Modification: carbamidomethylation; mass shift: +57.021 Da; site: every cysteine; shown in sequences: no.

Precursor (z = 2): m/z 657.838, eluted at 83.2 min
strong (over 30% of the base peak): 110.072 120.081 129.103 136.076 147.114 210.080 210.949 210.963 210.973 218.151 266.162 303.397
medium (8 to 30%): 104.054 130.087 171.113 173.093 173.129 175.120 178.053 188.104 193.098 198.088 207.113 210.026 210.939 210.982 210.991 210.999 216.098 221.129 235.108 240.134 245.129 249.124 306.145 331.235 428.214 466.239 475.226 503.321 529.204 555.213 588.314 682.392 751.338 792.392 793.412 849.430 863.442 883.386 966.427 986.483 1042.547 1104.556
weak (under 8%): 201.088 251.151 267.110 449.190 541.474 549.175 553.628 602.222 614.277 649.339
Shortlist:
  NTLHCWATIAK (very high)
Calculated monoisotopic mass: 1313.6550 Da
Intensity explained: 29%
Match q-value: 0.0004
Observed mass: 1313.661 Da
Order taken from the database: N1-T2, C5-W6
Assigned peaks:
129.10: y1-H2O
110.07: imm. H
147.11: y1
218.15: y2
849.43: y7
130.09: y1-NH3
216.10: b2
986.48: y8
966.43: b8-H2O
188.10: a2
331.24: y3
503.32: y5
466.24: b4
198.09: b2-H2O
883.39: b7
555.21: internal HCWA

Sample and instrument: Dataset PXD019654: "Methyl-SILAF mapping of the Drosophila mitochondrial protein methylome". Sample from Drosophila melanogaster. Protein cleavage by trypsin. The experiment used HCD for fragmentation.